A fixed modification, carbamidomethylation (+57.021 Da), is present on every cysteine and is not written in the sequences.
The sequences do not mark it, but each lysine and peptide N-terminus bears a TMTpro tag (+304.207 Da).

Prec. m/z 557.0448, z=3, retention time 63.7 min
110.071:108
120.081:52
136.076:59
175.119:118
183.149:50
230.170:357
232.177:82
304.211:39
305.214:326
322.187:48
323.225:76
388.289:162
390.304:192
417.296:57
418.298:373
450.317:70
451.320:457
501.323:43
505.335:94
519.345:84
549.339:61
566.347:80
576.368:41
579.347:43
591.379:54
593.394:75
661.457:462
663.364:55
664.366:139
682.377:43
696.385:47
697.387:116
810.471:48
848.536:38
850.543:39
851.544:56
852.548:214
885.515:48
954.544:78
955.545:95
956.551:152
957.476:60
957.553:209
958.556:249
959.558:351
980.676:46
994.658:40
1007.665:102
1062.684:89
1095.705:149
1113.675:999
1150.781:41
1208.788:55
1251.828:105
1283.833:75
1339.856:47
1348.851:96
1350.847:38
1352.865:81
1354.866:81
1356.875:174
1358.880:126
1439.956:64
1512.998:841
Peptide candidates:
* ITGKPIK (95%)
Modified residues: only the fixed ones | Elemental formula: C59[13C]21H140N12[15N]6O18 | Monoisotopic mass: 1668.1120 Da | Matched intensity: 23% | Cleavages seen: 5 of 6 | Protein match: Pigment epithelium-derived factor (SERPINF1, Q95121) | Position in protein: 344-350 | Species: Bos taurus | Measured neutral mass: 1668.113 Da
Ions assigned: 661.46 = y3, 451.32 = y1, 418.30 = b1, 305.21 = intact tag, 390.30 = a1, 1251.83 = y6, 519.35 = b2, 1150.78 = y5, 576.37 = b3

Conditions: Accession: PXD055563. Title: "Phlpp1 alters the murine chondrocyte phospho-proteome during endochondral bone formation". Species of origin: Mus musculus. Recorded for this sample: material: chondrocytes; extract: total protein (unenriched); fraction: 12. Enzyme used for proteolysis: trypsin. For these measurements the instrument was Orbitrap Fusion Lumos.